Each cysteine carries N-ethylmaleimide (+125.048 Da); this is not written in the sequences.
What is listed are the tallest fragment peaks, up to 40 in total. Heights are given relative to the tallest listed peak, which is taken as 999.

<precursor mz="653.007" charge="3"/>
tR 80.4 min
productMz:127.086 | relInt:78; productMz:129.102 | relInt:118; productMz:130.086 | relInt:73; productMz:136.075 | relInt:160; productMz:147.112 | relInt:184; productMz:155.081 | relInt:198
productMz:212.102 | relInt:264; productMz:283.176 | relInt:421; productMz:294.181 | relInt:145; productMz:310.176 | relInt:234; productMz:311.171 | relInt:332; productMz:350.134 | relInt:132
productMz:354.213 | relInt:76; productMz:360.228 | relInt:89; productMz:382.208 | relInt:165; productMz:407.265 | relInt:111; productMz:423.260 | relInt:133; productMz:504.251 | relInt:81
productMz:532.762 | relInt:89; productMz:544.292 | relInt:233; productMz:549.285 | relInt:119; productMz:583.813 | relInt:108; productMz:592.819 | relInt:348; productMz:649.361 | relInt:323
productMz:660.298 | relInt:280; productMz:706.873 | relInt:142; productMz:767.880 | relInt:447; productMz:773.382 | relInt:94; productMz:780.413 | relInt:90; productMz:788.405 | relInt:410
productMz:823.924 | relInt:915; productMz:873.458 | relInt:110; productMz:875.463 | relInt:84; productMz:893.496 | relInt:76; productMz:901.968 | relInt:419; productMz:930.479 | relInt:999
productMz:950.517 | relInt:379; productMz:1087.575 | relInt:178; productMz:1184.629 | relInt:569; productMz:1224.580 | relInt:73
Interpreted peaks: 127.086 [a2]; 129.102 [y1-H2O]; 130.086 [y1-NH3]; 136.075 [imm Y]; 147.112 [y1]; 155.081 [b2]; 212.102 [b3]; 283.176 [a4]; 310.176 [y2]; 311.171 [b4]; 350.134 [int AYD]; 354.213 [a5]; 382.208 [b5]; 423.260 [y3]; 504.251 [b10^2]; 532.762 [b11^2]; 544.292 [y9^2]; 583.813 [y10-H2O^2]; 592.819 [y10^2]; 649.361 [y11^2]; 660.298 [b7]; 706.873 [y12^2]; 767.880 [b15^2]; 773.382 [b8]; 780.413 [y6]; 788.405 [y13^2]; 823.924 [y14^2]; 873.458 [y15^2]; 893.496 [y7]; 901.968 [y16^2]; 930.479 [y17^2]; 950.517 [y8]; 1087.575 [y9]; 1184.629 [y10]
Proposed sequence: PGGVAYDLPHGLLEDIYK, 0.99
Modified residues: none; Formula: C91H137N21O27; Matched intensity: 93%; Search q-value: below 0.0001

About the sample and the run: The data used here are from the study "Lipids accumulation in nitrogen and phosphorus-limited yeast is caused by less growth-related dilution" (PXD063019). The study's record names Yarrowia lipolytica and Rhodotorula toruloides. Sample conditions: strain: IFO0880; material: cells; method: label-free data-dependent acquisition, Orbitrap Fusion Lumos. Proteolysis was carried out with trypsin. The technique used to fragment the peptides was HCD.